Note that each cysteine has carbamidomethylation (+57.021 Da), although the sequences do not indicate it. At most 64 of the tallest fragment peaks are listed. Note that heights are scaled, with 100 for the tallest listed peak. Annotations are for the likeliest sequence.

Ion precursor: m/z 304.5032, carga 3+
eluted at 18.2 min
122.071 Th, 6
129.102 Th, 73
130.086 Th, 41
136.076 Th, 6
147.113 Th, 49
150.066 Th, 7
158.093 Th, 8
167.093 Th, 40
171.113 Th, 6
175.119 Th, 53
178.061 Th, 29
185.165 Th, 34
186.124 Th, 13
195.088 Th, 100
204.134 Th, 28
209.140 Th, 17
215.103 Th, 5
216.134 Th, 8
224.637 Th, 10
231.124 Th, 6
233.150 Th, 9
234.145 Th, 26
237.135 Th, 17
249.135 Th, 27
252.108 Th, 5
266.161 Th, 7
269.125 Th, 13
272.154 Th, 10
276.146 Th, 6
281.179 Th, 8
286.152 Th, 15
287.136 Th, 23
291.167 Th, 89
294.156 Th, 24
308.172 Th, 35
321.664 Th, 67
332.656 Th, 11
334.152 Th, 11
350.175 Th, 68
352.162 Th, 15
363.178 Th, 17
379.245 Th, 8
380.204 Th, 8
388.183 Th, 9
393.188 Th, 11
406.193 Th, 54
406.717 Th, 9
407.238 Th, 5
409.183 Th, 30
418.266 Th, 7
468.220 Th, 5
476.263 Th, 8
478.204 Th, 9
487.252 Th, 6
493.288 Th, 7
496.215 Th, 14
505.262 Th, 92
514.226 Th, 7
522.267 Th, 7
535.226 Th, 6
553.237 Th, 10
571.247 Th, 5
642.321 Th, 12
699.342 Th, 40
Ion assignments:
  147.113 y1
  204.134 y2
  291.167 y3
  406.193 y4
  505.262 y5
  642.321 y6
  321.664 y6++
  699.342 y7
  350.175 y7++
  406.717 y8++
  407.238 b4
  129.102 y1-H2O
  130.086 y1-NH3
  186.124 y2-H2O
  388.183 y4-H2O
  195.088 y4-NH3++
  487.252 y5-H2O
  185.165 a2
  379.245 a4
  171.113 int(IG)
  209.140 int(HV-CO)
  215.103 int(VD)
  237.135 int(HV)
  294.156 int(GHV)
  308.172 int(IGH)
  352.162 int(HVD)
  409.183 int(GHVD)
Proposed peptide: VIGHVDSGK
Assignment confidence: firm
Other candidates: none
Molecular formula: C39H66N12O13
Calculated monoisotopic mass: 910.4872 Da
Mass error: +0.6 ppm
Share of listed intensity explained: 67%
Bond coverage: 8 of 8
Precursor neutral mass: 910.488 Da

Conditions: Sample organism: Homo sapiens. Experimental condition: clinical group: histologically normal; time: fetal; material: liver; extract: basic reversed-phase peptide fractionation; method: basic reversed-phase fractionation, LTQ Orbitrap Elite; fraction: 16. Ions fragmented via HCD.